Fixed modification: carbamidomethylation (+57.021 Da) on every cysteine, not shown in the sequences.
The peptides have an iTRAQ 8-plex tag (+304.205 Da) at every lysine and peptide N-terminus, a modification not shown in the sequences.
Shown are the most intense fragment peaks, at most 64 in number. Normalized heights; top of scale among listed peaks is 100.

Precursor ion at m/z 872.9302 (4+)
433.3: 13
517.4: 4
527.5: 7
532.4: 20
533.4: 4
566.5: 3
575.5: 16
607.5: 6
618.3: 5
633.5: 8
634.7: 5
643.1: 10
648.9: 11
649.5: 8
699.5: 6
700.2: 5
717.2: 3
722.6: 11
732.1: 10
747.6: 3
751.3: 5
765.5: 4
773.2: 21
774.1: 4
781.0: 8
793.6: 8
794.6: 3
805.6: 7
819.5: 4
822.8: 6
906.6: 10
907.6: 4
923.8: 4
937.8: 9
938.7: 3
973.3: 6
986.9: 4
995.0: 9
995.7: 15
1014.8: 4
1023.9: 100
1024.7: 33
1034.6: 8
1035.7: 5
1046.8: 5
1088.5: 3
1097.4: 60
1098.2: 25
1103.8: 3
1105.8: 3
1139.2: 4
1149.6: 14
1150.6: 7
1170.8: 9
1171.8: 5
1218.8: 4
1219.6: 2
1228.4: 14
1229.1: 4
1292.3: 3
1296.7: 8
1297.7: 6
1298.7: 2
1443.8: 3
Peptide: QVTCLQDFFGDDDVFIACGPEKYR (99%)
PTMs: only the fixed ones | Formula: C141[13C]14H234N38[15N]2O47S2 | Theoretical neutral mass: 3487.7002 Da | Mass error: -2.4 ppm | Share of listed intensity explained: 67% | Backbone bonds with an ion: 16 of 23 | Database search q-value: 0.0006 | Residues the ladder does not order: D12-V14, G19-R24
Peak labels: b1+ (433.3), y6++ (527.5), b2+ (532.4), b2+ iso1 (533.4), b7++ (575.5), y7++ (607.5), b3+ (633.5), y8++ (643.1), b8++ (648.9), y9++ (699.5), b9++ (722.6), y16+++ (732.1), y10++ (773.2), b4+ (793.6), b4+ iso1 (794.6), b5+ (906.6), b5+ iso1 (907.6), y13++ (937.8), y14++ (995.0), y15++ (1023.9), b6+ (1034.6), y16++ (1097.4), b7+ (1149.6), b7+ iso1 (1150.6), y17++ (1170.8), y18++ (1228.4), y19++ (1292.3), b8+ (1296.7), b8+ iso1 (1297.7), b9+ (1443.8)

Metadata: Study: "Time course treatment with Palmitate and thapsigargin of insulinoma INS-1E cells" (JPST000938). Taxonomy: Rattus rattus. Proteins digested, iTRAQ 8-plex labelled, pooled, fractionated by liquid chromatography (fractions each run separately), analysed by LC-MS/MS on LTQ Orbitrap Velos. Sample details: material: INS-1E insulinoma cells; strain: INS-1E. The digest was prepared with trypsin. Which instrument and fragmentation? LTQ Orbitrap Velos and CID. Low-resolution MS/MS; allow 0.5 m/z on fragment masses.